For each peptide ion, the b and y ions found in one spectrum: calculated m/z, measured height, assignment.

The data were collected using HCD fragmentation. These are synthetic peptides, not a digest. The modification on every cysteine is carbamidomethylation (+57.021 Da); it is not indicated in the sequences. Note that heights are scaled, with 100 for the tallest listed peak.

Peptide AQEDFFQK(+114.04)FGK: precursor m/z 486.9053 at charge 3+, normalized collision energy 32
147.113 23 y1
200.103 55 b2
204.134 56 y2
329.146 8 b3
351.203 91 y3
434.737 8 y6²⁺
444.173 17 b4
508.272 5 y7²⁺
591.241 23 b5
593.341 100 y4
630.306 3 y9²⁺
721.399 50 y5
738.309 5 b6
866.368 3 b7
868.468 38 y6
1015.536 10 y7
1130.563 3 y8

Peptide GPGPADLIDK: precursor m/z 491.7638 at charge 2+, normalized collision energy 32
147.113 14 y1
155.081 53 b2
212.103 21 b3
262.140 31 y2
309.156 1 b4
375.224 12 y3
380.193 3 b5
386.216 39 y7²⁺
414.727 5 y8²⁺
463.253 29 y9²⁺
488.308 18 y4
495.220 2 b6
603.335 17 y5
608.304 2 b7
674.372 24 y6
721.388 2 b8
771.425 43 y7
828.446 100 y8

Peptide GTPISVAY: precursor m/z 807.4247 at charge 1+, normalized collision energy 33
159.076 13 b2
182.081 25 y1
253.118 100 y2
256.129 60 b3
439.219 11 y4
456.245 46 b5
555.314 22 b6
626.351 16 b7
649.356 65 y6

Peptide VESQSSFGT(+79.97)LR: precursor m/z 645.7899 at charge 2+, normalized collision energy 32
175.119 45 y1
229.118 100 b2
288.203 44 y2
316.150 23 b3
673.307 23 y5
760.339 30 y6
847.371 71 y7
1062.462 56 y9